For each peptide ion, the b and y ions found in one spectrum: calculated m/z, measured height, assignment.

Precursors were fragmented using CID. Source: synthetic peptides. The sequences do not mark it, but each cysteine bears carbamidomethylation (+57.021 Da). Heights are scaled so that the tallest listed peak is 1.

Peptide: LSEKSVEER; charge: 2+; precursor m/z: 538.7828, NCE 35
175.119(0.10) y1
201.123(0.04) b2
229.634(0.01) b4++
273.150(0.01) b5++
304.162(0.76) y2
310.156(0.01) y5++
330.166(0.03) b3
374.203(0.12) y6++
387.206(0.02) b7++
433.204(0.13) y3
438.725(0.18) y7++
451.727(0.01) b8++
458.261(0.09) b4
482.241(0.81) y8++
532.273(0.20) y4
545.293(0.05) b5
619.305(1.00) y5
644.361(0.04) b6
747.400(0.34) y6
773.404(0.50) b7
876.442(0.16) y7
902.447(0.09) b8
963.474(0.05) y8

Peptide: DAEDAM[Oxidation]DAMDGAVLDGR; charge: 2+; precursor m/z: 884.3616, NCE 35
316.114(0.06) b3
347.167(0.30) y3
431.141(0.11) b4
460.251(1.00) y4
467.227(0.07) y9++
502.178(0.35) b5
559.320(0.85) y5
560.259(0.22) y11++
630.357(0.16) y6
649.213(0.11) b6
669.295(0.27) y13++
687.378(0.43) y7
726.808(0.35) y14++
764.240(0.07) b7
791.330(0.49) y15++
802.405(0.58) y8
826.848(0.40) y16++
835.277(0.29) b8
933.446(0.04) y9
966.318(0.39) b9
1004.483(0.05) y10
1081.345(0.34) b10
1119.510(0.10) y11
1138.366(0.11) b11
1209.403(0.67) b12
1266.545(0.55) y12
1308.472(0.97) b13
1337.582(0.11) y13
1421.556(0.47) b14
1452.609(0.13) y14
1536.583(0.26) b15
1581.652(0.01) y15
1593.604(0.10) b16

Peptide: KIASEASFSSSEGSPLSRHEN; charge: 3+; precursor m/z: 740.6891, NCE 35
242.186(0.01) b2
262.103(0.01) y2
265.153(0.01) b5++
278.135(0.01) y4++
300.671(0.01) b6++
313.223(0.02) b3
344.187(0.01) b7++
378.193(0.01) y6++
399.162(0.02) y3
400.255(0.01) b4
417.721(0.01) b8++
426.720(0.09) y7++
461.237(0.02) b9++
470.236(0.02) y8++
498.746(0.06) y9++
529.298(0.03) b5
548.269(0.01) b11++
555.263(0.04) y4
563.268(0.02) y10++
600.335(0.03) b6
641.302(0.03) b13++
642.295(0.09) y5
650.300(0.02) y12++
684.818(0.03) b14++
687.367(0.09) b7
693.816(0.04) y13++
733.344(0.01) b15++
755.379(0.03) y6
767.350(0.04) y14++
789.886(0.01) b16++
810.866(0.08) y15++
833.402(0.01) b17++
834.436(0.04) b8
846.385(0.17) y16++
852.432(0.21) y7
910.906(0.12) y17++
911.453(0.12) b18++
921.468(0.03) b9
939.464(0.04) y8
954.422(0.21) y18++
979.982(0.29) b19++
989.940(1.00) y19++
996.486(0.11) y9
1008.500(0.03) b10
1044.503(0.04) b20++
1046.483(0.66) y20++
1095.532(0.01) b11
1125.528(0.02) y10
1212.560(0.01) y11
1224.574(0.03) b12
1281.596(0.01) b13
1299.592(0.01) y12
1368.628(0.03) b14
1386.624(0.02) y13
1533.693(0.01) y14
1578.765(0.01) b16
1620.725(0.01) y15
1665.797(0.01) b17

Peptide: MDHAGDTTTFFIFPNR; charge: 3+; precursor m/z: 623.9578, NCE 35
175.119(0.01) y1
193.611(0.01) y3++
228.089(0.01) b4++
247.075(0.01) b2
267.145(0.04) y4++
289.162(0.01) y2
314.113(0.01) b6++
323.687(0.04) y5++
364.637(0.01) b7++
384.134(0.01) b3
386.215(0.43) y3
397.221(0.09) y6++
415.161(0.01) b8++
465.685(0.02) b9++
470.756(0.09) y7++
521.279(0.12) y8++
533.283(1.00) y4
539.219(0.19) b10++
571.803(0.02) y9++
612.753(0.52) b11++
627.219(0.01) b6
646.367(0.60) y5
669.295(0.74) b12++
679.841(0.01) y11++
708.351(0.01) y12++
728.267(0.02) b7
742.829(0.48) b13++
791.356(0.04) b14++
793.436(0.33) y6
812.399(0.01) y14++
829.315(0.08) b8
869.913(0.01) y15++
930.362(0.06) b9
940.504(0.05) y7
1041.552(0.01) y8
1077.431(0.12) b10
1224.499(0.07) b11
1337.583(0.02) b12
1484.651(0.01) b13

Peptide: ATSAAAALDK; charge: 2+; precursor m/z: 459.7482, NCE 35
147.113(0.03) y1
173.092(0.24) b2
260.124(0.02) b3
262.140(0.07) y2
330.190(0.01) y7++
331.161(0.08) b4
373.706(0.12) y8++
375.224(0.06) y3
402.198(0.14) b5
424.230(0.05) y9++
446.261(0.15) y4
473.235(0.07) b6
517.298(0.26) y5
544.273(0.04) b7
588.335(0.28) y6
657.357(0.07) b8
659.372(0.14) y7
746.404(1.00) y8
772.384(0.06) b9
847.452(0.01) y9

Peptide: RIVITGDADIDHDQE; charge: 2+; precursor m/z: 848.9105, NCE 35
270.192(0.01) b2
276.119(0.02) y2
369.261(0.04) b3
378.224(0.01) b7++
391.146(0.03) y3
436.175(0.01) y7++
471.256(0.01) b9++
482.345(0.10) b4
528.205(0.22) y4
529.207(0.04) y9++
583.393(0.06) b5
585.312(0.01) b11++
608.242(0.03) y11++
640.414(0.08) b6
643.232(0.18) y5
653.841(0.23) b12++
711.355(1.00) b13++
714.318(0.01) y13++
755.441(0.51) b7
756.316(0.42) y6
770.860(0.01) y14++
826.478(0.15) b8
871.343(0.05) y7
941.505(0.60) b9
942.380(0.47) y8
1054.589(0.33) b10
1057.407(0.01) y9
1114.428(0.06) y10
1169.616(0.52) b11
1215.476(0.10) y11
1306.675(0.11) b12
1328.560(0.04) y12
1421.702(0.11) b13
1427.629(0.01) y13
1540.713(0.01) y14

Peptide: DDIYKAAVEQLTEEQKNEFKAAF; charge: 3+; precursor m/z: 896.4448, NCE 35
292.166(0.06) y5++
308.160(0.02) y3
318.155(0.01) b5++
344.145(0.18) b3
436.255(0.14) y4
477.756(0.01) y8++
503.248(0.04) b9++
507.209(0.11) b4
541.785(0.03) y9++
567.277(0.05) b10++
583.324(0.17) y5
606.306(0.05) y10++
623.819(0.07) b11++
635.304(0.06) b5
670.828(0.02) y11++
674.343(0.11) b12++
706.341(0.23) b6
712.366(0.07) y6
721.352(0.08) y12++
738.864(0.02) b13++
777.378(0.27) b7
803.386(0.10) b14++
826.409(0.22) y7
841.923(0.78) y14++
867.415(0.05) b15++
876.446(0.36) b8
906.444(0.08) y15++
931.463(0.04) b16++
954.504(0.15) y8
955.978(0.24) y16++
988.484(0.17) b17++
991.497(0.54) y17++
1005.489(0.22) b9
1027.016(1.00) y18++
1053.005(0.44) b18++
1082.563(0.20) y9
1091.063(0.56) y19++
1126.540(0.47) b19++
1133.547(0.28) b10
1172.595(0.40) y20++
1190.587(0.39) b20++
1211.605(0.08) y10
1226.106(0.02) b21++
1246.631(0.15) b11
1261.624(0.05) b22++
1286.650(0.01) y22++
1340.648(0.06) y11
1347.679(0.07) b12
1441.696(0.07) y12
1476.722(0.07) b13
1554.780(0.01) y13
1605.764(0.04) b14
1682.838(0.01) y14
1733.823(0.03) b15
1861.918(0.01) b16
1910.949(0.01) y16